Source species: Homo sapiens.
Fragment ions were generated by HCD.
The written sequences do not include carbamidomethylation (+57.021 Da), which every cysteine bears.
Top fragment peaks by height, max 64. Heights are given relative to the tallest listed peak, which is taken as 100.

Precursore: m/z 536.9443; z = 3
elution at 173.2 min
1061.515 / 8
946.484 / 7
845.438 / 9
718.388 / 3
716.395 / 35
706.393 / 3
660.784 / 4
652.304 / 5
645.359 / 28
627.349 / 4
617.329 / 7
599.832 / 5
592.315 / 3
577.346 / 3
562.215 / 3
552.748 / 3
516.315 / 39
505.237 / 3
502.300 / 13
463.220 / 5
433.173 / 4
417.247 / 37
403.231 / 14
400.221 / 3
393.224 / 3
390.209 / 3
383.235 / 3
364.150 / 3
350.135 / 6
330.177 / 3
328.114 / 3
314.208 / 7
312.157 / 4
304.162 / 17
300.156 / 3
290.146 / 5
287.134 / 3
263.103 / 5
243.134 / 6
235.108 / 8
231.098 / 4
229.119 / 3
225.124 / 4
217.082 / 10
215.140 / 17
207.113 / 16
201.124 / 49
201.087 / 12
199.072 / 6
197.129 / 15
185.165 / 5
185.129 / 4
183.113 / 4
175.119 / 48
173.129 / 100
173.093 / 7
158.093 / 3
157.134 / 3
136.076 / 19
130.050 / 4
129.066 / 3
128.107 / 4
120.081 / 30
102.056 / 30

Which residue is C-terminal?
It is arginine (R).

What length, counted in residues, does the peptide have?
14 residues long.

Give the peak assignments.
a2 = 173.129, b2 = 201.124, y1 = 175.119, y4 = 516.315, y3 = 417.247, y6 = 716.395, immonium F = 120.081, immonium E = 102.056, y5 = 645.359, internal LE-CO = 215.140, y2 = 304.162, internal SF-CO = 207.113, internal EA = 201.087, internal DT = 217.082, y7 = 845.438, internal SF = 235.108, y9 = 1061.515, y8 = 946.484, b3 = 314.208, internal EA-CO = 173.093, internal DT-H2O = 199.072, internal LE = 243.134, internal SFD = 350.135, internal LSFD = 463.220, internal FD = 263.103, y5-H2O = 627.349, internal TE = 231.098, b2-H2O = 183.113, internal LE-H2O = 225.124, y3-NH3 = 400.221, y1-NH3 = 158.093, internal EV = 229.119, internal AEV = 300.156, internal FDT = 364.150, y2-NH3 = 287.134

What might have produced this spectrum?
1. SILSFDTEAEVLER - 0.99

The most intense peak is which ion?
The peak at m/z 173.129 is the ion a2, which here means the first 2 residues (SI), charge 1+, minus CO.

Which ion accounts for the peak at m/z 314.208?
The m/z 314.208 peak is b3, meaning the first 3 residues (SIL), charge 1+.

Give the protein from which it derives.
4-trimethylaminobutyraldehyde dehydrogenase (ALDH9A1, P49189), residues 398 to 411.

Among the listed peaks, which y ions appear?
y1, y2, y3, y4, y5, y6, y7, y8 and y9.